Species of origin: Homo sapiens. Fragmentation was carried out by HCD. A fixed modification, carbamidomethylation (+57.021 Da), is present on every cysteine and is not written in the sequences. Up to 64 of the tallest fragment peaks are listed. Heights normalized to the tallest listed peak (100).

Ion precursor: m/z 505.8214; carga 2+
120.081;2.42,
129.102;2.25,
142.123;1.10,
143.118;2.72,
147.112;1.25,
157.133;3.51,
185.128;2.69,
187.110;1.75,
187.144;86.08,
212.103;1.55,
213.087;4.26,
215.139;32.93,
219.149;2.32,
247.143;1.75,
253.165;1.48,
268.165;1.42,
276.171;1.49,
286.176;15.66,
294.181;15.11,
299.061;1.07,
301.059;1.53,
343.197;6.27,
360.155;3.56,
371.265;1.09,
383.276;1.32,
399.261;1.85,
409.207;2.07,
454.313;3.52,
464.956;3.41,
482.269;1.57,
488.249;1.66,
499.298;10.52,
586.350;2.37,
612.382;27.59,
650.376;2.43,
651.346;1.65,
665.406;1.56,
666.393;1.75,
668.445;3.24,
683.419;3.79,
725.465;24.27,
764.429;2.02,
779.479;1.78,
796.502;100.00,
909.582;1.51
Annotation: 343.197 = y3; 499.298 = y4; 612.382 = y5; 725.465 = y6; 796.502 = y7; 909.582 = y8; 215.139 = b2; 286.176 = b3; 399.261 = b4; 668.445 = b6; 482.269 = y4-17; 779.479 = y7-17; 268.165 = b3-18; 187.144 = a2; 371.265 = a4; 157.133 = internal LA-28; 185.128 = internal LA; 212.103 = internal PN; 383.276 = internal LLR; 454.313 = internal ALLR
Assignment: TLALLRPNL
Assignment confidence: very strong
PTMs: none; Chemical formula: C46H83N13O12; Calculated monoisotopic mass: 1009.6284 Da; Error: -0.2 ppm; Backbone bonds with an ion: 6 of 8; Order not shown by the fragments: P7-L9